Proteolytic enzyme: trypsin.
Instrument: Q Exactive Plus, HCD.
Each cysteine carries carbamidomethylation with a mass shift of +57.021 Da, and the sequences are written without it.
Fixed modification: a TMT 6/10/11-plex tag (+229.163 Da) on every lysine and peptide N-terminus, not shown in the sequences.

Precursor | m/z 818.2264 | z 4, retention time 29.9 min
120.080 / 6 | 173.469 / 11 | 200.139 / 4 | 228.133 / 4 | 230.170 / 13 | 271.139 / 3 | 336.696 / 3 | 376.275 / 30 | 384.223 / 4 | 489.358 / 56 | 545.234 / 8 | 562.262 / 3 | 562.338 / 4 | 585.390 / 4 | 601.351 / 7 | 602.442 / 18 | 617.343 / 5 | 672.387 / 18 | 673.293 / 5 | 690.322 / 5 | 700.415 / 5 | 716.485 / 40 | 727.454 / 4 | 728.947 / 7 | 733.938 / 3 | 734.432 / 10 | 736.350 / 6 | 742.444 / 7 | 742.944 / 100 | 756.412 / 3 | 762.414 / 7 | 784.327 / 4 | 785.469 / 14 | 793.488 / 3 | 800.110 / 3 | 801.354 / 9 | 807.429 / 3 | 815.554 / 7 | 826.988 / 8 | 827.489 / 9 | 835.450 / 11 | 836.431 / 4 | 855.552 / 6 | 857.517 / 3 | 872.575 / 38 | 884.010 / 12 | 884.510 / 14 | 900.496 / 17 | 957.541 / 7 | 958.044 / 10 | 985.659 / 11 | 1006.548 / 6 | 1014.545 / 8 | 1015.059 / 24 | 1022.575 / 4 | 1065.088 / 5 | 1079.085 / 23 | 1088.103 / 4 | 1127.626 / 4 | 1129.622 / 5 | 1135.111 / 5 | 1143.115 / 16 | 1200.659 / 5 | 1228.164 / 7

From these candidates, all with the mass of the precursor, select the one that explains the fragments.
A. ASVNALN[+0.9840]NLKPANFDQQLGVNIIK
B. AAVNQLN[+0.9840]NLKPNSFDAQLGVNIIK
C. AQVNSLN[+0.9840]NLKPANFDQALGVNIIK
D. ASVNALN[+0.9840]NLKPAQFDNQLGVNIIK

A.

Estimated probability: 0.95
Annotation:
376.28	y1
489.36	y2
602.44	y3
716.49	y4
815.55	y5
872.58	y6
985.66	y7
601.35	b4
672.39	b5
785.47	b6
900.50	b7
1014.55	b8
1127.63	b9
742.94	b10^2
826.99	b12^2
884.01	b13^2
957.54	b14^2
1015.06	b15^2
1079.09	b16^2
1143.12	b17^2
1228.16	b19^2
855.55	y6-17
733.94	b10-18^2
734.43	b10-17^2
1006.55	b15-17^2
200.14	internal NL-28
228.13	internal NL
271.14	internal GVN
384.22	internal LGVN
545.23	internal PANFD
585.39	internal NLK
673.29	internal PANFDQ
700.42	internal N[+0.9840]NLK
120.08	immonium F
230.17	cleaved tag
827.49	b12^2 iso1
884.51	b13^2 iso1
958.04	b14^2 iso1